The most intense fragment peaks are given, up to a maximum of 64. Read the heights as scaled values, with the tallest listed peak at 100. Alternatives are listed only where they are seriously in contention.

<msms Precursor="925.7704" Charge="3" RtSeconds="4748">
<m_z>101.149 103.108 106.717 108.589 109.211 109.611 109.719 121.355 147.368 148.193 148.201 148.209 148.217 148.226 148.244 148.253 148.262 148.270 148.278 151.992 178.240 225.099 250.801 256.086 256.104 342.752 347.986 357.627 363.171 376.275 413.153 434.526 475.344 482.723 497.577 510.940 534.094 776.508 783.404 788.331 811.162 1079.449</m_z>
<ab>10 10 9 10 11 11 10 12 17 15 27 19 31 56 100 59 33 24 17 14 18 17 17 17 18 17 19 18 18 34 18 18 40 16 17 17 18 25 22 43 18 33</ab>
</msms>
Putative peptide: SHRYEDQYPDSTEEDFTSLVK[TMT6plex], 90%
Modifications: a TMT 6/10/11-plex tag on K21
Chemical formula: C118[13C]4H180N29[15N]O44
Error: +0.7 ppm
Cleavages seen: 6 of 20
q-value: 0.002
Source protein: Secreted phosphoprotein 1 (SPP1, A0ABI7YLQ3)
Taxon: Felis catus
Neutral mass: 2774.289 Da
Order taken from the database: S1-H2, R3-D6, Q7-Y8, P9-F16, T17-L19
Fragment matches:
376.275  y1
475.344  y2
776.508  y5
225.099  b2
788.331  b6
1079.449  b8

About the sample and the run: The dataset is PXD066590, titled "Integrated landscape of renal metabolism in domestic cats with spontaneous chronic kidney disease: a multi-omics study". Sample organism: Felis catus. Sample details: material: kidney medulla. The digesting enzyme was trypsin. For these measurements the instrument was Orbitrap Fusion Lumos.